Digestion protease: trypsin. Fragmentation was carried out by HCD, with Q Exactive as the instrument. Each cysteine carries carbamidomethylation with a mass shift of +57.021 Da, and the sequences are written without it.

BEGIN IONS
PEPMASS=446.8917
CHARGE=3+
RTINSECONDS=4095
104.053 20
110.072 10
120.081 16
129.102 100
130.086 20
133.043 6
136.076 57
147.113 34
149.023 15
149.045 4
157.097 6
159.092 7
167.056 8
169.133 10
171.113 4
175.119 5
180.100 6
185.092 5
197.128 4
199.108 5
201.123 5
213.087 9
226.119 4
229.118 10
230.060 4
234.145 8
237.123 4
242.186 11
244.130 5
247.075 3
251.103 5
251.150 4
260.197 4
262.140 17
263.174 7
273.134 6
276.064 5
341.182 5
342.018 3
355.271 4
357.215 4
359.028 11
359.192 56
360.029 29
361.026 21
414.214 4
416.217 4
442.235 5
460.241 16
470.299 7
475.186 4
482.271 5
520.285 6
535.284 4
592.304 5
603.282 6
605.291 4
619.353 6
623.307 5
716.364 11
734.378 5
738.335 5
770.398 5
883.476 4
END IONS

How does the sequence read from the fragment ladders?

Precursor at m/z 446.8917 and 3+, hence neutral mass 1337.653 Da.

y ions: C-terminus first, starting mass water plus a proton (19.018):
y1 147.113: +128.095 = K
y2 262.140: +115.027 = D
y3 359.192: +97.052 = P
y4 460.241: +101.049 = T
y5 623.307: +163.066 = Y
y6 738.335: +115.028 = D
Between the last y ion and the whole peptide (MH+): 600.33 = an unread stretch

With a proton (1.007) as the starting point, the b ladder from the N-terminus reads:
b2 242.186: +241.179 = a mass that would fit K + L/I
b3 355.271: +113.085 = L/I
b4 470.299: +115.028 = D
b6 716.364: +246.065 = a mass that would fit D + M

Joining the ladders at b 470.299 and y 738.335: 131.03 = M

Combined: [241.179 Da]LDMDYTPDK. These steps give only the mass of each gap. L stands for leucine or isoleucine, which have the same mass.

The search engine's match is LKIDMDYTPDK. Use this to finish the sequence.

241.179: LK, 241.179 by calculation
The whole peptide comes to 1337.654 Da, against 1337.653 measured.

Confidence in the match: 0.99
Fragment assignments:
Imm-M	104.053
y_1-H2O	129.102
y_1-NH3	130.086
Imm-Y	136.076
y_1	147.113
b_3-H2O^2	169.133
TP-CO internal	171.113
y_3^2	180.100
PD-CO internal	185.092
TP internal	199.108
ID-CO internal	201.123
PD internal	213.087
ID internal	229.118
b_2	242.186
y_2-H2O	244.130
DM internal	247.075
y_2	262.140
y_3-H2O	341.182
b_3	355.271
KID internal	357.215
y_3	359.192
y_4	460.241
b_4	470.299
IDMD internal	475.186
y_5-H2O	605.291
y_5	623.307
b_6	716.364
y_6	738.335